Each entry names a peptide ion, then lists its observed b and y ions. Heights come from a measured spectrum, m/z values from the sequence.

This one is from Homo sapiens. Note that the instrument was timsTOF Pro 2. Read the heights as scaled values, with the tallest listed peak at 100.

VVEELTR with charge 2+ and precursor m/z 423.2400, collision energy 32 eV
- 276.167 9 <y2>
- 389.251 66 <y3>
- 518.293 46 <y4>
- 647.336 100 <y5>
- 746.404 11 <y6>

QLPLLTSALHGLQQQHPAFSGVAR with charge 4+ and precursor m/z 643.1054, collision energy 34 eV
- 489.278 9 <y5>
- 636.346 34 <y6>
- 707.383 33 <y7>
- 719.881 76 <y13^2>
- 748.392 72 <y14^2>
- 804.436 100 <y8>
- 908.982 47 <y17^2>
- 941.495 37 <y9>
- 1069.554 60 <y10>

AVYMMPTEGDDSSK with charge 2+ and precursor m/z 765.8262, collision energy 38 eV
- 334.176 82 <b3>
- 436.204 85 <y4>
- 465.217 90 <b4>
- 551.231 66 <y5>
- 608.252 41 <y6>
- 693.310 54 <b6>
- 737.295 60 <y7>
- 838.342 57 <y8>
- 923.400 42 <b8>
- 935.395 100 <y9>
- 1066.436 43 <y10>
- 1197.476 44 <y11>
- 1360.540 54 <y12>

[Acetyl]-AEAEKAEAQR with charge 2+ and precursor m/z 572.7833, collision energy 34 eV
- 303.178 60 <y2>
- 574.294 100 <y5>
- 642.309 61 <b6>
- 831.432 56 <y7>
- 902.469 57 <y8>